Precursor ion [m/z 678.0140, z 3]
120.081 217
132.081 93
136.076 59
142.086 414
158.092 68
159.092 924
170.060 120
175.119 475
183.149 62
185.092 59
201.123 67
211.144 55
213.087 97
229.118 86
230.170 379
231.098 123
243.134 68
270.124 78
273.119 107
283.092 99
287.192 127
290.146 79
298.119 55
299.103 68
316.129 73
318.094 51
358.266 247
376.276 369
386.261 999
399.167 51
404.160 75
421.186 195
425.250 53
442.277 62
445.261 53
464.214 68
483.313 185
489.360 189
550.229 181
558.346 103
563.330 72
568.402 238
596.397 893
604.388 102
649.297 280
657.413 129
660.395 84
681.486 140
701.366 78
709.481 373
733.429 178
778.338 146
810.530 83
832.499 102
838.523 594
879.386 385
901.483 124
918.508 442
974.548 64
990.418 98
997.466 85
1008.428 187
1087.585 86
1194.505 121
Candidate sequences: {"[+229.1629]-GVPLLEWETEVEMDR": "99%"}
Chemical formula: C87[13C]4H143N20[15N]O29S
Calculated monoisotopic mass: 2031.0186 Da
Error: +0.8 ppm
Cleavages seen: 14 of 14
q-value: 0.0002
From protein: Chloride channel protein (Clcn6, A6IU39)
Location: 585-599
Marked peaks: y1-NH3 = 158.092, imm W = 159.092, y1 = 175.119, int. PL-CO = 183.149, int. EV-CO = 201.123, int. PL = 211.144, int. ET-H2O = 213.087, int. EV = 229.118, cleaved tag = 230.170, int. ET = 231.098, int. LE = 243.134, y2-NH3 = 273.119, b1 = 287.192, y2 = 290.146, int. EW-H2O = 298.119, int. EW = 316.129, a2 = 358.266, b2 = 386.261, y3-NH3 = 404.160, y3 = 421.186, b3 = 483.313, y4 = 550.229, a4 = 568.402, b4 = 596.397, y5 = 649.297, a5 = 681.486, b5 = 709.481, y6 = 778.338, a6 = 810.530, b6 = 838.523, y7 = 879.386, y8-H2O = 990.418, y8 = 1008.428, y9 = 1194.505

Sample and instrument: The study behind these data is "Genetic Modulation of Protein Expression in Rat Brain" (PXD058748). Material from Rattus norvegicus was analysed. Conditions of this sample: material: whole brain. The sample was digested using trypsin. For these measurements the instrument was Orbitrap Fusion and fragmentation was done by HCD.